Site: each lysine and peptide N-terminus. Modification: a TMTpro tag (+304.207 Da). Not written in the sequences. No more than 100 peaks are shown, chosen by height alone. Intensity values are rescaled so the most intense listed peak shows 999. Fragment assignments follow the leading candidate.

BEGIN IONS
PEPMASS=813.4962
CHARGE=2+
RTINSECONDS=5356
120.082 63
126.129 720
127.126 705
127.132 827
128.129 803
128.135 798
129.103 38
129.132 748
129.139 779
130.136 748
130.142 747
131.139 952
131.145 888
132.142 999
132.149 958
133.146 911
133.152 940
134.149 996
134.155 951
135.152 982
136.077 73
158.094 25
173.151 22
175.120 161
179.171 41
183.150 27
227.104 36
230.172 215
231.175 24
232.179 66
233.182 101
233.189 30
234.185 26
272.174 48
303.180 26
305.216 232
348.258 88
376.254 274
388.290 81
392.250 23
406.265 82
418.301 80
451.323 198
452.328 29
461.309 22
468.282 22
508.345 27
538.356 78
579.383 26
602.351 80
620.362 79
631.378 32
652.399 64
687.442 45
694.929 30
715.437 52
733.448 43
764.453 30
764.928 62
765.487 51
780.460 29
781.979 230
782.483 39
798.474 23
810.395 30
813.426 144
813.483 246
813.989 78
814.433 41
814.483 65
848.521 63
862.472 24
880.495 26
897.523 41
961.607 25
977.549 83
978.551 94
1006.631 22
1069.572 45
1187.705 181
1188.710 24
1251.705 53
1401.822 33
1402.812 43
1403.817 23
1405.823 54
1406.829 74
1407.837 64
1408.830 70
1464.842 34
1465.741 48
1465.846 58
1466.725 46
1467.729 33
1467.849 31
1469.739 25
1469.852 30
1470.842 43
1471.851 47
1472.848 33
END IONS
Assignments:
* 451.323 = y1+
* 579.383 = y2+
* 780.460 = y4+
* 1006.631 = y6+
* 406.265 = b1+
* 620.362 = b3+
* 733.448 = b4+
* 602.351 = b3-H2O+
* 715.437 = b4-H2O+
* 305.216 = tag ion
* 126.129 = tag reporter
* 127.126 = tag reporter
* 127.132 = tag reporter
* 128.129 = tag reporter
* 128.135 = tag reporter
* 129.132 = tag reporter
* 129.139 = tag reporter
* 130.136 = tag reporter
* 130.142 = tag reporter
* 131.139 = tag reporter
* 131.145 = tag reporter
* 132.142 = tag reporter
* 132.149 = tag reporter
* 133.146 = tag reporter
* 133.152 = tag reporter
* 134.149 = tag reporter
* 134.155 = tag reporter
* 135.152 = tag reporter
* 452.328 = y1+ iso1
Candidate peptides: {"TVDLISNQK": "highly likely, 90%"}
Modified residues: only the fixed ones; Theoretical neutral mass: 1624.9645 Da; Matched intensity: 79%; Cleavages seen: 6 of 8; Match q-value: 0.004; Taxon: Mus musculus; Residues the ladder does not order: V2-D3, S6-N7
Apparently also in the isolation window: APEIM[Oxidation]LNSK, 2+, precursor 813.98. Ions: y2+ 538.356, y3+ 652.399, y4+ 765.487, b5+ 862.472, y8+ 1251.705

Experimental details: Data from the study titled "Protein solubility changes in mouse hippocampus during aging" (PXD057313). The material is from Mus musculus. Enzyme used for proteolysis: trypsin. The instrument in this experiment was Orbitrap Exploris 480; ions were fragmented by HCD.